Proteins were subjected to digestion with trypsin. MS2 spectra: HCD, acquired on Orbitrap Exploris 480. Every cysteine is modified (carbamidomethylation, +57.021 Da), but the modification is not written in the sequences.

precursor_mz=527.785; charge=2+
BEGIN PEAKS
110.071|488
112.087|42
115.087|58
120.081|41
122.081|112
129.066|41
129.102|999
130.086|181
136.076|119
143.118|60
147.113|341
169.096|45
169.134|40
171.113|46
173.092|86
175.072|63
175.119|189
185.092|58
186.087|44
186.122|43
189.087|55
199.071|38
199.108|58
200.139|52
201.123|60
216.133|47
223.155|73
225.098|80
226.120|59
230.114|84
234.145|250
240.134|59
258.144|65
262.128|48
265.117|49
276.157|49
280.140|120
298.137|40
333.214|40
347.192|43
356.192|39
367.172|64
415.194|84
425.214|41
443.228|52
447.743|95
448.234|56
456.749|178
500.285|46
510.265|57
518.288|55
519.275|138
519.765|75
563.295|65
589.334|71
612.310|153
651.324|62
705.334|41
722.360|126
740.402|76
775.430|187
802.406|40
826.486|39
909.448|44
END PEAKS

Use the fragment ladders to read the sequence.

Precursor: m/z 527.785; charge: 2+; neutral mass: 1053.555 Da.

Stepping through the y ions from the C-terminus, beginning from water plus a proton (19.018):
y1 147.113: +128.095 = K
y2 234.145: +87.032 = S
y3 333.214: +99.069 = V
y5 518.288: +185.074 = tentatively A + N, or G + Q, order unknown
y6 589.334: +71.046 = A
y? 775.430: +186.096 = tentatively W, or S + V, order unknown
Spacing between the final y ion and MH+: 279.13 = residues left unassigned

In the b series, reading runs from the N-terminus and begins at a proton (1.007):
b? 280.140: +279.133 = residues left unassigned
b? 367.172: +87.032 = S
b? 651.324: +284.152 = tentatively Q + R, order unknown
b? 722.360: +71.036 = A
Remaining mass between the last b ion and MH+ - H2O: 314.19 = tentatively K + W, order unknown

Across the two ladders, b 367.172 to the complement of y 589.334: 99.06 = V
Across the two ladders, b 651.324 to the complement of y 518.288: 114.04 = N

These singly charged ions give only part of the sequence: (279.133 Da)SVANAVSK.

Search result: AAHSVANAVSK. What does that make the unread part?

279.133: AAH, 279.133 by calculation
Peptide mass: 1053.557 Da (calculated).

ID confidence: almost certain, 99%
Marked peaks: imm H (110.07), a(2) (115.09), y(1)-H2O (129.10), y(1)-NH3 (130.09), internal VA-CO (143.12), y(1) (147.11), internal VA (171.11), internal AN (186.09), y(2)-H2O (216.13), internal HS (225.10), y(2) (234.15), internal SVA-H2O (240.13), internal SVA (258.14), b(3)-H2O (262.13), b(3) (280.14), y(3) (333.21), internal VANA (356.19), b(4) (367.17), y(9)-H2O^2 (447.74), b(5)-H2O (448.23), y(9)^2 (456.75), y(5)-H2O (500.29), y(5) (518.29), precursor-NH3^2 (519.28), y(6) (589.33), b(7) (651.32), b(8)-NH3 (705.33), b(8) (722.36), y(8) (775.43)